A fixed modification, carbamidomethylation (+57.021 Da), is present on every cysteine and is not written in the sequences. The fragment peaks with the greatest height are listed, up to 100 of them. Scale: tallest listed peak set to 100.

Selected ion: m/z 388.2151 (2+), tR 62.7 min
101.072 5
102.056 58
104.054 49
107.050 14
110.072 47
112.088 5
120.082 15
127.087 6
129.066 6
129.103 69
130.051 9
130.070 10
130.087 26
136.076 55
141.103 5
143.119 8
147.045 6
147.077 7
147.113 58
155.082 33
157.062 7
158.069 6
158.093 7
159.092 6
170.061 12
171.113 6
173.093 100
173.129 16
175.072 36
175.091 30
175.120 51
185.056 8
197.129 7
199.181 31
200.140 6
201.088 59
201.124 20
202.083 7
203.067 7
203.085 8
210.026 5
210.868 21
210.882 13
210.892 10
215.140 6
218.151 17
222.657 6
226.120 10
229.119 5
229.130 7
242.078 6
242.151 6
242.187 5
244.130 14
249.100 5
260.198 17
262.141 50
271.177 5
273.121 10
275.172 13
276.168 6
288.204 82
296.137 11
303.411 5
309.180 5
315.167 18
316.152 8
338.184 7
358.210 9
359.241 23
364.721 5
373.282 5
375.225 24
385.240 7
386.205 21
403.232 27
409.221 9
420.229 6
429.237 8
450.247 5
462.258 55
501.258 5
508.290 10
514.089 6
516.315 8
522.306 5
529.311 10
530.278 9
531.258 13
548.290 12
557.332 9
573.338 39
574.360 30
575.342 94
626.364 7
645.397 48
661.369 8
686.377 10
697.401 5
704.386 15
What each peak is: 102.056 = immonium E, 129.103 = y1-H2O+, 130.087 = y1-NH3+, 147.113 = y1+, 173.093 = a2+, 201.088 = b2+, 244.130 = y2-H2O+, 262.141 = y2+, 316.152 = int SLD, 375.225 = y3+, 429.237 = int LSLD, 462.258 = y4+, 557.332 = y5-H2O+, 575.342 = y5+, 686.377 = y6-H2O+, 704.386 = y6+
Likeliest peptide: AELSLDK
Probability: 0.99
Mods: none
Molecular formula: C33H58N8O13
Matched intensity: 36%
Taxon: Drosophila melanogaster
Measured neutral mass: 774.416 Da
Order not shown by the fragments: none

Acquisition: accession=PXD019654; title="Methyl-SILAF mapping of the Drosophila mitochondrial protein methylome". Sample species: Drosophila melanogaster. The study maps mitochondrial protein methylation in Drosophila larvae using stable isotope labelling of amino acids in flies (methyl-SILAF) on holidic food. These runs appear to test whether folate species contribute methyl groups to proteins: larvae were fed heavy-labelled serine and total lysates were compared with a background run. The digest was prepared with trypsin. Fragment ions were generated by HCD.